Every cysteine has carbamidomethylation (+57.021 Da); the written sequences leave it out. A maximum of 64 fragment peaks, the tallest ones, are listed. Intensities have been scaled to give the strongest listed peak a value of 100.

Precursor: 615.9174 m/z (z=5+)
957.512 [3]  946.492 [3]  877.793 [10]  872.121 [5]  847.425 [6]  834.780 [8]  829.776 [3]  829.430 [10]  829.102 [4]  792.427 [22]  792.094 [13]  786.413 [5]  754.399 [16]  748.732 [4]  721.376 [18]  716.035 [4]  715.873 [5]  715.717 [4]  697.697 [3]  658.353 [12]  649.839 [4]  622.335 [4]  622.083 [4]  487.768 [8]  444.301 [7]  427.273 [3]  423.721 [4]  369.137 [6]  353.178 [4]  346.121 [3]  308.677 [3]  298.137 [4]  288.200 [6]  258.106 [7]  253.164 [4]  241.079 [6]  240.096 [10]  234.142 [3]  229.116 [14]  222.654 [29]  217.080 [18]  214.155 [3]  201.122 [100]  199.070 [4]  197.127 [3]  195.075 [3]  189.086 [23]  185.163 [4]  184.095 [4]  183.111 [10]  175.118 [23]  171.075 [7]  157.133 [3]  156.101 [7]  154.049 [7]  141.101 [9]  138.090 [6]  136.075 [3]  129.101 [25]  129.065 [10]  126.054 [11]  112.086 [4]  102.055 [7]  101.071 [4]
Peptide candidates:
1. DLSEEQLVAIREYVDNNIKTEGDLRR, 99%
Chemical formula: C130H215N39O47 | Calculated mass: 3074.5633 Da | Mass error: -4.1 ppm | Share of listed intensity explained: 66% | From protein: Small ribosomal subunit protein uS13 (rpsM, O86773) | Position in protein: 47-72 | Protein's organism: Streptomyces coelicolor | Order not fixed by the main ion series: D1-L2, S3-E4, I10-D15, N16-I18, T20-E21, G22-D23, L24-R25
Fragment ions: 101.071 (Imm-Q), 102.055 (Imm-E), 112.086 (Imm-R-NH3), 136.075 (Imm-Y), 175.118 (y1), 189.086 (internal SE-CO), 199.070 (internal SE-H2O), 201.122 (a2), 217.080 (internal SE), 222.654 (y3(2+)), 229.116 (b2), 240.096 (internal EQ-H2O), 258.106 (internal EQ), 298.137 (b3-H2O), 308.677 (y5(2+)), 346.121 (internal SEE), 423.721 (y7(2+)), 427.273 (y3-NH3), 444.301 (y3), 487.768 (y8(2+)), 649.839 (y11-NH3(2+)), 658.353 (y11(2+)), 697.697 (y17(3+)), 721.376 (y18(3+)), 754.399 (y19(3+)), 792.094 (y20(3+)), 792.427 (y20(3+)+i), 834.780 (y21(3+)), 877.793 (y22(3+)), 957.512 (y8-NH3)

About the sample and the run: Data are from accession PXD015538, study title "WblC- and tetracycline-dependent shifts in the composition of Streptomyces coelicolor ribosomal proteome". The sample analysed here came from Streptomyces coelicolor A3(2). Conditions of this sample: strain: A3(2); material: 70S ribosome fraction; genotype: wild type; treatment: untreated. The peptides result from digestion with trypsin. The instrument in this experiment was Q Exactive; ions were fragmented by HCD.